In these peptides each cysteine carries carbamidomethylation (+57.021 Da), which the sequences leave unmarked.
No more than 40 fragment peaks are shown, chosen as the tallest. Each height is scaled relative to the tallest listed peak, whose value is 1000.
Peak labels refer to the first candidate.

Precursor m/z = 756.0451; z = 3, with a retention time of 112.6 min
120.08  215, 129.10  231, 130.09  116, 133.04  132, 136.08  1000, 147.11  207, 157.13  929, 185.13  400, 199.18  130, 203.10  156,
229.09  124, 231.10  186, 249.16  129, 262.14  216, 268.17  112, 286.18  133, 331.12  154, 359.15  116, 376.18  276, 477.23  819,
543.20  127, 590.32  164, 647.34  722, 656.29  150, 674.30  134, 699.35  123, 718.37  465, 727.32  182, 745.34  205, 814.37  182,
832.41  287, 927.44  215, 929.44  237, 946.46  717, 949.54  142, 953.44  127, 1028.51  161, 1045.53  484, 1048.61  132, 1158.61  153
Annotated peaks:
y1-H2O	129.10
y1-NH3	130.09
imm(Y)	136.08
y1	147.11
a2	157.13
b2	185.13
TE-CO internal	203.10
NN internal	229.09
TE internal	231.10
y2	262.14
b3-H2O	268.17
b3	286.18
TND internal	331.12
y3-NH3	359.15
y3	376.18
y4	477.23
y5	590.32
y6	647.34
b7-H2O	656.29
b7	674.30
y7	718.37
b8-H2O	727.32
b8	745.34
y8	832.41
b10-H2O	927.44
y9-NH3	929.44
y9	946.46
y10-NH3	1028.51
y10	1045.53
y11	1158.61
Candidate: AITESDGALSYLVNNAGITNDK - secure
Mods: none | Formula: C96H156N26O37 | Calculated mass: 2265.1125 Da | Precursor error: +0.4 ppm | Cleavages seen: 15 of 21 | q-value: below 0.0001 | Species: Helicobacter cinaedi | Observed mass: 2265.113 Da | Order not fixed by the main ion series: A1-I2, E4-G7, L9-Y11

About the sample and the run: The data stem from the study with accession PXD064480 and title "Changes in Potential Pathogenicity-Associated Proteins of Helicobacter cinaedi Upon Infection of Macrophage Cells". The material is from Helicobacter cinaedi CCUG 18818 = ATCC BAA-847. The sample: strain: ATCC BAA-847. Protein digestion was performed with trypsin. Measurements were performed with Q Exactive HF as the instrument.